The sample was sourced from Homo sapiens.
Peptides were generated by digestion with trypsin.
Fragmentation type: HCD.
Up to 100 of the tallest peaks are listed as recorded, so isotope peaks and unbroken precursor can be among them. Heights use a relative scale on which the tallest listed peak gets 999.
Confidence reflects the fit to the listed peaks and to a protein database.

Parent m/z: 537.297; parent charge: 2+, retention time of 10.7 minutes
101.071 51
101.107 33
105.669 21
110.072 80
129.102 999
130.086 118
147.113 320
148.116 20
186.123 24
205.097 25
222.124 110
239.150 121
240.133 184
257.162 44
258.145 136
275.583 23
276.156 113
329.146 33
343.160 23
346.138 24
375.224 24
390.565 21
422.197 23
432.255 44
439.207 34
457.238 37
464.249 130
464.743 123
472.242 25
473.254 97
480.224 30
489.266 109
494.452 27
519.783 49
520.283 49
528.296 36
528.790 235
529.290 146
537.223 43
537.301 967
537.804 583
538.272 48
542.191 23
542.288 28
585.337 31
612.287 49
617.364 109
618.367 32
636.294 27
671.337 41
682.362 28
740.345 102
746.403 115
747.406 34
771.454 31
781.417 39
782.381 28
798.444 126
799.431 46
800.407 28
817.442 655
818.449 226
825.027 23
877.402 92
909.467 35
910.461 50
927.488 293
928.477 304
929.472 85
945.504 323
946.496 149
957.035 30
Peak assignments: y1+ (147.11), y2+ (276.16), y3+ (375.22), y4+ (489.27), y5+ (617.36), y6+ (746.40), y7+ (817.44), y8+ (945.50), y8++ (473.25), b2+ (257.16), b4+ (457.24), b5+ (585.34), b7+ (798.44), b8+ (927.49), b8++ (464.25), y1-H2O+ (129.10), y1-NH3+ (130.09), y2-H2O+ (258.15), y4-NH3+ (472.24), y7-H2O+ (799.43), y7-NH3+ (800.41), y8-NH3+ (928.48), y8-NH3++ (464.74), b2-H2O+ (239.15), b2-NH3+ (240.13), b7-NH3+ (781.42), b8-H2O+ (909.47), b8-NH3+ (910.46), a1+ (101.11), p-H2O++ (528.30), p-NH3++ (528.79), p++ (537.30), internal QAE (329.15), internal NVE (343.16), imm(Q) (101.07), y1+ iso1 (148.12), p-NH3++ iso1 (529.29), p++ iso1 (537.80), y5+ iso1 (618.37), y6+ iso1 (747.41), y7+ iso1 (818.45), y8-NH3+ iso1 (929.47)
Best match: KQAEKNVEK, probability 99%
Molecular formula: C45H80N14O16
Calculated mass: 1072.5877 Da
Explained intensity: 85%
Protein match: Large ribosomal subunit protein uL13 (RPL13A, P40429)
Organism: Homo sapiens
Neutral mass: 1072.579 Da
Order not fixed by the main ion series: none